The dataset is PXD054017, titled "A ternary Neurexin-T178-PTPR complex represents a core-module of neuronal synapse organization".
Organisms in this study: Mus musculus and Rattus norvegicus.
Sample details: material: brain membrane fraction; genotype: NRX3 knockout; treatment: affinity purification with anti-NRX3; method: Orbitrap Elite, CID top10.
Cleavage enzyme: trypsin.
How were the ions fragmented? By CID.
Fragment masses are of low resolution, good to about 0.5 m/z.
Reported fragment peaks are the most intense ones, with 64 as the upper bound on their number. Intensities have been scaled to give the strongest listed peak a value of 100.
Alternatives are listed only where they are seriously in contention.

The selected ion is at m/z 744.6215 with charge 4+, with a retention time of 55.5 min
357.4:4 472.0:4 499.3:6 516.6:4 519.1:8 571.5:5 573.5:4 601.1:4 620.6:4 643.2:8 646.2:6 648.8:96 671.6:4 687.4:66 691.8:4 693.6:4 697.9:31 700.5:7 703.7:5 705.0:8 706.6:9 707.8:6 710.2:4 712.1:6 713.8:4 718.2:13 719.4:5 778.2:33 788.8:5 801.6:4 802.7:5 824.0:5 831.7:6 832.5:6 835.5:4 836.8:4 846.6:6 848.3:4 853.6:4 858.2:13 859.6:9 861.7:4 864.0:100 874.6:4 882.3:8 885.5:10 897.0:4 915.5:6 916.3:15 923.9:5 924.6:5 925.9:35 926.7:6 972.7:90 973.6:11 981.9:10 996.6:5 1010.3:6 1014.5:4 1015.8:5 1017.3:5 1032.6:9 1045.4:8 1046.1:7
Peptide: TVSVPSEGQFPEYPQEGTTKLEVPAER (99%)
Mods: none; Chemical formula: C131H203N33O46; Mass error: +0.3 ppm; Bonds covered: 6 of 26; From protein: RAS protein activator like 2 (Rasal2, E9PW37); Position in protein: 131-157
Identified fragments:
y23^3	864.0
y17^3	648.8
y17^2	972.7
y25^3	925.9
y14^2	778.2
y18^3	697.9
b9	885.5
b10	1032.6
y15^2	859.6
y14^3	519.1
y18^2	1046.1